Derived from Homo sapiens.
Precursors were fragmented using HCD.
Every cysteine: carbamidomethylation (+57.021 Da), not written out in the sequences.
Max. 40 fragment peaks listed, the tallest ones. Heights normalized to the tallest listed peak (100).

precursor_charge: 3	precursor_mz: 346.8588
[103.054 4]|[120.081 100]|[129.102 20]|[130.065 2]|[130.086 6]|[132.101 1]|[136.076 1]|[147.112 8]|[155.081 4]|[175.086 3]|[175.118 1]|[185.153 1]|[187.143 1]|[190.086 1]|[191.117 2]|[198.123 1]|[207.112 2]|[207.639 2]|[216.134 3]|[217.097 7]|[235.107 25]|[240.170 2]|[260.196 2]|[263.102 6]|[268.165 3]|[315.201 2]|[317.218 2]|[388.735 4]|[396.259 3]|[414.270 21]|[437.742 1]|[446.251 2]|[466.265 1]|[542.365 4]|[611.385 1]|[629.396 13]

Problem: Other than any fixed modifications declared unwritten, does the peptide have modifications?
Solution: The answer is no.

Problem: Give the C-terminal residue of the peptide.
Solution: K, that is, lysine.

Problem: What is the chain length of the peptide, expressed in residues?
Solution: Its length is 9 residues.

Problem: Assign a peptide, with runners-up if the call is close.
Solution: FDFSKPGIK
Match probability: 0.99

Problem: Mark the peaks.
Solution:
y(1)	147.112
y(2)	260.196
y(3)	317.218
y(4)	414.270
y(4)²⁺	207.639
y(5)	542.365
y(6)	629.396
y(6)²⁺	315.201
y(7)²⁺	388.735
y(8)²⁺	446.251
b(2)	263.102
y(1)-H2O	129.102
y(1)-NH3	130.086
y(4)-H2O	396.259
y(6)-H2O	611.385
a(2)	235.107
int PG	155.081
int SK-H2O	198.123
int SK	216.134
int PGI	268.165
immonium F	120.081